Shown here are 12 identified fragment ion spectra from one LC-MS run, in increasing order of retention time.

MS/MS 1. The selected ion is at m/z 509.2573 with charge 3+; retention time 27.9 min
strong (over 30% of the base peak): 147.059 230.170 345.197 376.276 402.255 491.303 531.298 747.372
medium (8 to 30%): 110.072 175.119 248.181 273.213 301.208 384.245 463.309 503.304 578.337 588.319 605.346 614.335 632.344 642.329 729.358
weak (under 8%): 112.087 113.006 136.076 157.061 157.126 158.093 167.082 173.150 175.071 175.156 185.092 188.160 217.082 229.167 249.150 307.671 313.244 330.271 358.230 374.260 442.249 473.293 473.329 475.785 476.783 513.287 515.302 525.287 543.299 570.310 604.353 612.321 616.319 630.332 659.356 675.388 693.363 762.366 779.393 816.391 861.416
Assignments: whole tag (230.170), y1 (376.276), b5 (747.372), b3 (531.298), y2 (491.303), b2 (402.255), y3 (605.346), b1 (301.208), y3-NH3 (588.319), b4-H2O (614.335), a3 (503.304), a1 (273.213), b4 (632.344), b2-H2O (384.245), b5-H2O (729.358), a4 (604.353), a2 (374.260), y4-NH3 (762.366), int. TD (217.082), y2-H2O (473.293), y4 (779.393), b3-H2O (513.287)
Candidate sequences: {"[+229.1629]-ATETDC[+71.0371]NDK[+229.1629]": "highly likely"}
Protein match: HMG box transcription factor BBX (BBX, Q8WY36) | Residues: 865-873 | Taxon: Homo sapiens

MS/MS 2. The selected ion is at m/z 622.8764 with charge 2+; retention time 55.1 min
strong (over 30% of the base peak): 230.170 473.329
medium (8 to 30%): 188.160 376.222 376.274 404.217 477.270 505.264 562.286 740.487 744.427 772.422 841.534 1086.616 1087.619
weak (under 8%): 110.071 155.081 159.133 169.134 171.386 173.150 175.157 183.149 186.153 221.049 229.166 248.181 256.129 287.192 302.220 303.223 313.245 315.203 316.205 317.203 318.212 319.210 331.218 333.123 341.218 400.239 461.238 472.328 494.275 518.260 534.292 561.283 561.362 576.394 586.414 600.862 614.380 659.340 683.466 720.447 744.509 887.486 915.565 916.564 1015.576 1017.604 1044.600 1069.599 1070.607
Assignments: y2 (473.329), whole tag (230.170), b1 (404.217), a5 (744.427), a1 (376.222), b5 (772.422), b3 (562.286), b2 (505.264), y5 (740.487), y1 (376.274), y6 (841.534), a2 (477.270), y4 (683.466), b4 (659.340), int. TGP (256.129), y3 (586.414), int. GP (155.081), a3 (534.292)
Candidate sequences: {"[+229.1629]-C[+71.0371]TGPLPK[+229.1629]": "highly likely"}
Protein match: Sorting nexin-9 (SNX9, Q9Y5X1) | Residues: 427-433 | Taxon: Homo sapiens

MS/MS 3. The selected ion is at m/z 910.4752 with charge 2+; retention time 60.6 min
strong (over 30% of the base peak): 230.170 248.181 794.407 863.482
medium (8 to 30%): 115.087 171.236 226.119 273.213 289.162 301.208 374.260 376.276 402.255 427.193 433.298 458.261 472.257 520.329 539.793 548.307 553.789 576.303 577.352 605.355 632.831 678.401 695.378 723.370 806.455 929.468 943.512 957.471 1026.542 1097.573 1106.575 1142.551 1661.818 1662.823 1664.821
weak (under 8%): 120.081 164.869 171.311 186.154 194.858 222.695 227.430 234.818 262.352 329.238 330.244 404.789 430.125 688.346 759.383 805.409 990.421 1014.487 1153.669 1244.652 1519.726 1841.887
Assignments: whole tag (230.170), b5 (794.407), y7 (863.482), y5 (678.401), b1 (301.208), a1 (273.213), b3 (576.303), b2 (402.255), y1 (376.276), b4 (723.370), y4 (577.352), y6 (806.455), a4 (695.378), y3 (520.329), y8 (1026.542), a3 (548.307), y2 (433.298), y9 (1097.573), a2 (374.260), b6 (957.471), b8 (1142.551), b7 (1014.487), imm(F) (120.081), y10 (1244.652)
Candidate sequences: {"[+229.1629]-ATC[+71.0371]FAYGQTGSGK[+229.1629]": "highly likely"}

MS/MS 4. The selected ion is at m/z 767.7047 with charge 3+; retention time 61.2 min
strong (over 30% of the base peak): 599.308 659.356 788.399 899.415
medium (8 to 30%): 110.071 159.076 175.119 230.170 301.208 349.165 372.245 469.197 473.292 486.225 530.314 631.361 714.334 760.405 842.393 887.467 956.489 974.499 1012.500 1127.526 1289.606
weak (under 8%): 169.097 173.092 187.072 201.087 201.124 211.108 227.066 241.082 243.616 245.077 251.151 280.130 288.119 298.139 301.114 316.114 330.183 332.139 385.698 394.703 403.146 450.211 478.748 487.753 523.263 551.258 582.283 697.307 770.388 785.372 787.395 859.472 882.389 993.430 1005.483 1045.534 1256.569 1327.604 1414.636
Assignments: b6 (788.399), b5 (659.356), y8 (899.415), y4 (599.308), b7 (887.467), y9 (1012.500), b4 (530.314), a6 (760.405), b3 (473.292), y3 (486.225), whole tag (230.170), int. TG (159.076), y10 (1127.526), y7 (842.393), imm(H) (110.071), y1 (175.119), y2 (349.165), b2 (372.245), b8-H2O (956.489), b11 (1289.606), b8 (974.499), a5 (631.361), b1 (301.208), y5 (714.334), y3-NH3 (469.197), int. GEE (316.114), int. ED (245.077), int. GE (187.072), y13 (1414.636), y11 (1256.569), int. SAED (403.146), int. AE (201.087), y8-NH3 (882.389), y8^2 (450.211), int. TGE (288.119), a7 (859.472), y3^2 (243.616), y2-NH3 (332.139), y6 (785.372), int. ED-H2O (227.066), y12 (1327.604), int. GGAD (301.114), int. AT (173.092), y4-NH3 (582.283), b9 (1045.534), b6-H2O (770.388), int. LH (251.151), y5-NH3 (697.307)
Candidate sequences: {"[+229.1629]-AATGEEVSAEDLGGADLHC[+71.0371]R": "highly likely"}
Protein match: Methylcrotonoyl-CoA carboxylase beta chain, mitochondrial (MCCC2, Q9HCC0) | Residues: 249-268 | Taxon: Homo sapiens

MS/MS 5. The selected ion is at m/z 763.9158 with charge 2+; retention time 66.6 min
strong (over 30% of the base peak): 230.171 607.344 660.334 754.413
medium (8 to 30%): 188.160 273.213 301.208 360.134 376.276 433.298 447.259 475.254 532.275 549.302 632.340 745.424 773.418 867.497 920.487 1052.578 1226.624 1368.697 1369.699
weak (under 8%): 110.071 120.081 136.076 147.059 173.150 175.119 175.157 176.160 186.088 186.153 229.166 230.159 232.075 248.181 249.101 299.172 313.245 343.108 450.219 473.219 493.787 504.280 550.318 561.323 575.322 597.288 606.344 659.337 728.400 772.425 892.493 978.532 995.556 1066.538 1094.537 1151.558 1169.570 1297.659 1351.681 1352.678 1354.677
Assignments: whole tag (230.171), b4 (660.334), y4 (754.413), y3 (607.344), b5 (773.418), b1 (301.208), a1 (273.213), a4 (632.340), y2 (433.298), b2 (475.254), b6 (920.487), y1 (376.276), y5 (867.497), a5 (745.424), y8 (1226.624), b3 (532.275), a2 (447.259), y7 (1052.578), int. C[+71.0371]GQ (360.134), a7 (1066.538), b7 (1094.537), a6 (892.493), imm(F) (120.081), y6 (995.556), a3 (504.280), b8 (1151.558), int. C[+71.0371]GQI (473.219), y6-NH3 (978.532), int. GQI (299.172), int. GQ (186.088), int. C[+71.0371]G (232.075)
Candidate sequences: {"[+229.1629]-AC[+71.0371]GQIFC[+71.0371]GK[+229.1629]": "highly likely"}
Protein match: Hepatocyte growth factor-regulated tyrosine kinase substrate (HGS, O14964) | Residues: 184-192 | Taxon: Homo sapiens

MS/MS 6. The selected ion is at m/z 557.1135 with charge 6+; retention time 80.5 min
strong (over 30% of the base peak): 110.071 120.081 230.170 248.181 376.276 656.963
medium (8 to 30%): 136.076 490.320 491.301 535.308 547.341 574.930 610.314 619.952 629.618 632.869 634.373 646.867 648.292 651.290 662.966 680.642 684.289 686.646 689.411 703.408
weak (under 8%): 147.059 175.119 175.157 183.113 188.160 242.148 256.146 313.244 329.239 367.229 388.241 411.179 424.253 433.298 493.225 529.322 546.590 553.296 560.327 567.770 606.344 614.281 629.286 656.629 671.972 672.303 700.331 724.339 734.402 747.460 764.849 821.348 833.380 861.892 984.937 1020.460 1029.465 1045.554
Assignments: imm(F) (120.081), imm(H) (110.071), whole tag (230.170), y1 (376.276), y4 (634.373), y3 (547.341), b13^3 (574.930), b16^3 (686.646), b14^3 iso1 (629.618), b15^3 (662.966), y2 (490.320), imm(Y) (136.076), b4 (610.314), b14^3 (629.286), b11^2 (764.849), b1 (367.229), b2 (424.253), b16^2 (1029.465), b16-H2O^2 (1020.460), b12^2 (833.380), b8^2 (567.770), y5 (747.460), b17^3 (724.339), b10^2 (700.331), b15-H2O^2 (984.937), b13^2 (861.892)
Candidate sequences: {"[+229.1629]-HGADVNC[+71.0371]HQHEHGYTALMFAALSGNK[+229.1629]": "highly likely"}
Protein match: Ankyrin repeat and MYND domain-containing protein 2 (ANKMY2, Q8IV38) | Residues: 68-93 | Taxon: Homo sapiens

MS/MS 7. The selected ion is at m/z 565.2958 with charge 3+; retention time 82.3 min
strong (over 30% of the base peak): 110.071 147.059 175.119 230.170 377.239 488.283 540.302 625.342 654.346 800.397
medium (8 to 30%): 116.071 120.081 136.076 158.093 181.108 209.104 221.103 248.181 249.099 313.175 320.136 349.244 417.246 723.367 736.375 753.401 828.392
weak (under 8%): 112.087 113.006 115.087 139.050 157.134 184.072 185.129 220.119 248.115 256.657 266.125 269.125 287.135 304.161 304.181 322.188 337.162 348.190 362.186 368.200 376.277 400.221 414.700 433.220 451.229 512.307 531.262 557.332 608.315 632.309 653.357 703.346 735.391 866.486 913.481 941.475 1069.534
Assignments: imm(H) (110.071), b3 (654.346), y1 (175.119), y4 (488.283), b2 (540.302), y5 (625.342), b1 (377.239), whole tag (230.170), a4 (800.397), b4 (828.392), y6 (753.401), imm(Y) (136.076), int. HA (209.104), y6-NH3 (736.375), y3 (417.246), y5^2 (313.175), imm(F) (120.081), a1 (349.244), y1-NH3 (158.093), int. HA-CO (181.108), int. AL-CO (157.134), a2 (512.307), b5 (941.475), y2-NH3 (287.135), imm(R-NH3) (112.087), y7 (866.486), y5-NH3 (608.315), b6 (1069.534), int. AL (185.129), y6-H2O (735.391), int. QH (266.125), y2 (304.161), y3-NH3 (400.221), int. HALE (451.229), int. QHA (337.162), a5 (913.481), y6-H2O^2 (368.200), int. HAL (322.188)
Candidate sequences: {"[+229.1629]-FYNC[+71.0371]LQHALER": "highly likely"}
Protein match: tRNA wybutosine-synthesizing protein 3 homolog (TYW3, Q6IPR3) | Residues: 188-198 | Taxon: Homo sapiens

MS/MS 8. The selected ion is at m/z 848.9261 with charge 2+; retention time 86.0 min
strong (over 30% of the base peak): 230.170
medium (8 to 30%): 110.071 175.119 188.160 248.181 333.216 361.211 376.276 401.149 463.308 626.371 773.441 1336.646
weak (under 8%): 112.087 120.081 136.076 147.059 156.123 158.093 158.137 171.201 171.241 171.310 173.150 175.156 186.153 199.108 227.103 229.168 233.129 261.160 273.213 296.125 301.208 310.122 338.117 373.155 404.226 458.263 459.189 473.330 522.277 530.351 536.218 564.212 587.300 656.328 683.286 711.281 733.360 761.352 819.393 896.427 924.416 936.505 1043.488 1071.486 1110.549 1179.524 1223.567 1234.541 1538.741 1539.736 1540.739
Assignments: whole tag (230.170), b1 (361.211), a1 (333.216), y1 (376.276), y2 (463.308), y3 (626.371), y8 (1336.646), y4 (773.441), int. PEC[+71.0371] (401.149), imm(F) (120.081), imm(Y) (136.076), y6 (1110.549), y5 (936.505), b6 (1071.486), b4 (761.352), b5 (924.416), int. PEC[+71.0371]Y (564.212), a4 (733.360), a6 (1043.488), a5 (896.427), int. PEC[+71.0371]YF (711.281), b7 (1234.541), b2 (458.263)
Candidate sequences: {"[+229.1629]-MPEC[+71.0371]YFYSK[+229.1629]": "highly likely"}

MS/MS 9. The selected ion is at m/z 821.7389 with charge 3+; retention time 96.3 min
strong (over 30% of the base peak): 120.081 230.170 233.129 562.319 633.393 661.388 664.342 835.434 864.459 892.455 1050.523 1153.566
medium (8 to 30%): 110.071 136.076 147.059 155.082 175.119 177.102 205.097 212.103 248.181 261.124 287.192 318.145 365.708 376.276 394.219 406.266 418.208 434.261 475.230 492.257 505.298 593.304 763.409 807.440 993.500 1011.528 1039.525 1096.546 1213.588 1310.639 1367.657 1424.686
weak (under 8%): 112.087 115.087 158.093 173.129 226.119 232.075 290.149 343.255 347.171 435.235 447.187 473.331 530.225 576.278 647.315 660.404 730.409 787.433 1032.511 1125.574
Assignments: imm(F) (120.081), b4 (562.319), b5 (661.388), int. PY-CO (233.129), whole tag (230.170), y10 (1050.523), b7 (892.455), y6 (664.342), y8 (864.459), a5 (633.393), b10 (1153.566), b6 (835.434), y1 (175.119), imm(Y) (136.076), y4 (492.257), int. GP (155.082), b3 (505.298), y7 (763.409), b9 (1096.546), y12 (1310.639), y5 (593.304), a8 (1011.528), y11 (1213.588), b8 (1039.525), y4-NH3 (475.230), b2 (434.261), y3-NH3 (418.208), y9 (993.500), a6 (807.440), int. PY (261.124), y14 (1424.686), int. GPY (318.145), int. GGP (212.103), a2 (406.266), int. GF-CO (177.102), b1 (287.192), y13 (1367.657), int. GF (205.097), int. C[+71.0371]G (232.075), int. PYGE (447.187), y5-NH3 (576.278), y10-H2O (1032.511), y3 (435.235), imm(R-NH3) (112.087), y6-NH3 (647.315), a10 (1125.574), y1-NH3 (158.093)
Candidate sequences: {"[+229.1629]-GFAGVC[+71.0371]GFGGPYGETVATGPYR": "highly likely"}
Protein match: Constitutive coactivator of PPAR-gamma-like protein 1 (FAM120A, Q9NZB2) | Residues: 887-908 | Taxon: Homo sapiens

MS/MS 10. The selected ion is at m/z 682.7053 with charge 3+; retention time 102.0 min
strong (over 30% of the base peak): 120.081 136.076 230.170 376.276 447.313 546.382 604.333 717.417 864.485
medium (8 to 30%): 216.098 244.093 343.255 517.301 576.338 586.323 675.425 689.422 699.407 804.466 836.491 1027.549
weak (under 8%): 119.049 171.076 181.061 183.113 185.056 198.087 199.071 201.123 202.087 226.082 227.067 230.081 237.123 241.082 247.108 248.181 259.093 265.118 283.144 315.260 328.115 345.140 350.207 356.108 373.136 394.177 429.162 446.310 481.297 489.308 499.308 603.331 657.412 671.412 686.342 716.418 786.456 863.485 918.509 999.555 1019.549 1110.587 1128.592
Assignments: y2 (447.313), b4 (717.417), imm(Y) (136.076), b5 (864.485), imm(F) (120.081), b3 (604.333), y3 (546.382), y1 (376.276), whole tag (230.170), y4 (675.425), a4 (689.422), a5 (836.491), b6 (1027.549), int. TN (216.098), b2 (517.301), b1 (343.255), int. NE (244.093), b3-H2O (586.323), b4-H2O (699.407), a3 (576.338), y5 (804.466), int. NE-H2O (226.082), a6 (999.555), int. TNE (345.140), y6 (918.509), a1 (315.260), b7 (1128.592), b7-H2O (1110.587), int. YT-H2O (247.108), int. YT (265.118), int. NEE (373.136), y4-H2O (657.412), y5-H2O (786.456), int. EE (259.093), int. YT-CO (237.123), int. EE-H2O (241.082), int. SL (201.123), a2 (489.308), int. TN-H2O (198.087), int. SL-H2O (183.113), y7 (1019.549)
Candidate sequences: {"[+229.1629]-LC[+71.0371]SLFYTNEEVAK[+229.1629]": "highly likely"}
Protein match: Matrin-3 (MATR3, P43243) | Residues: 805-817 | Taxon: Homo sapiens

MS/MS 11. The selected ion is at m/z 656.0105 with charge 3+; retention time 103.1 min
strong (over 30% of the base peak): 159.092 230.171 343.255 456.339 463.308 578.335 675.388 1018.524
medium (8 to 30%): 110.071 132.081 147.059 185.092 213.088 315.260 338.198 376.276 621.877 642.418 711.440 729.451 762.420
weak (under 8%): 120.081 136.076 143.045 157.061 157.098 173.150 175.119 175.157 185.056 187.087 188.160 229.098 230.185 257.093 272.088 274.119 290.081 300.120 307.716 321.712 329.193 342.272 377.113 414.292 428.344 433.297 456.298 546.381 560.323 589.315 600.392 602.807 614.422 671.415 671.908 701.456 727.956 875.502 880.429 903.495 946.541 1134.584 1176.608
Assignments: imm(W) (159.092), y2 (463.308), y4 (675.388), b2 (456.339), whole tag (230.171), b1 (343.255), y3 (578.335), b6 (1018.524), b3 (642.418), b4 (729.451), y1 (376.276), a1 (315.260), y4^2 (338.198), y5 (762.420), int. SP (185.092), int. PD (213.088), b4-H2O (711.440), y3-H2O (560.323), int. WS (274.119), a3 (614.422), a2 (428.344), int. C[+71.0371]D (290.081), int. SP-CO (157.098), b5 (903.495), a5 (875.502), a4 (701.456), int. SC[+71.0371]D (377.113), y4-H2O^2 (329.193), int. SPD (300.120)
Candidate sequences: {"[+229.1629]-IIWSC[+71.0371]DWSPDSK[+229.1629]": "highly likely"}
Protein match: Elongator complex protein 2 (ELP2, Q6IA86) | Residues: 671-682 | Taxon: Homo sapiens

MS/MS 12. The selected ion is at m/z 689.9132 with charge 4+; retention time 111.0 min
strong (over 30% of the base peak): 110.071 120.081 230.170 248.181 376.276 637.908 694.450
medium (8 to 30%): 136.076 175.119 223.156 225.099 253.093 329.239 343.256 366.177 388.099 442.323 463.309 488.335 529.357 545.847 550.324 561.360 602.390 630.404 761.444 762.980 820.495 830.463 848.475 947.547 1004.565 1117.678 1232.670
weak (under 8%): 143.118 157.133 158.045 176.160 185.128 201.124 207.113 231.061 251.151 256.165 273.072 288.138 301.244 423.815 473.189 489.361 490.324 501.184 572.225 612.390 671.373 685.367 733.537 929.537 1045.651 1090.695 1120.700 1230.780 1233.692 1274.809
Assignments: imm(H) (110.071), whole tag (230.170), y7^2 (637.908), y1 (376.276), y8^2 (694.450), b6 (848.475), b4 (630.404), y4^2 (488.335), b8 (1004.565), y6^2 (602.390), b10 (1232.670), int. DH (253.093), y5^2 (545.847), b5 (761.444), b1 (329.239), b6-H2O (830.463), int. DH-CO (225.099), b2 (442.323), int. HL-CO (223.156), y9^2 (762.980), b3 (529.357), y10^2 (820.495), int. IDH (366.177), b7 (947.547), b4-H2O (612.390), int. HL (251.151), b11^2 (685.367), int. LA (185.128), int. LA-CO (157.133), a1 (301.244), y7 (1274.809), y3^2 (423.815), y5 (1090.695), b7-H2O (929.537), y2 (733.537), int. IS (201.124)
Candidate sequences: {"(tmt)-VISTMSVGIDHLALDEIK(tmt)K(tmt)": "almost certain"}
Protein match: Glyoxylate reductase/hydroxypyruvate reductase (GRHPR, Q9UBQ7) | Residues: 77-95 | Taxon: Homo sapiens

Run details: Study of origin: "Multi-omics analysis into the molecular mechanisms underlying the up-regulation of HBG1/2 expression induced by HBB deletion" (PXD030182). The material is from Homo sapiens. Experimental condition: strain: HUDEP2; material: cells; mixed conditions: wild type and HBB knockout. The peptides result from digestion with trypsin. Mass spectrometer: LTQ Orbitrap. Fragmentation method: HCD.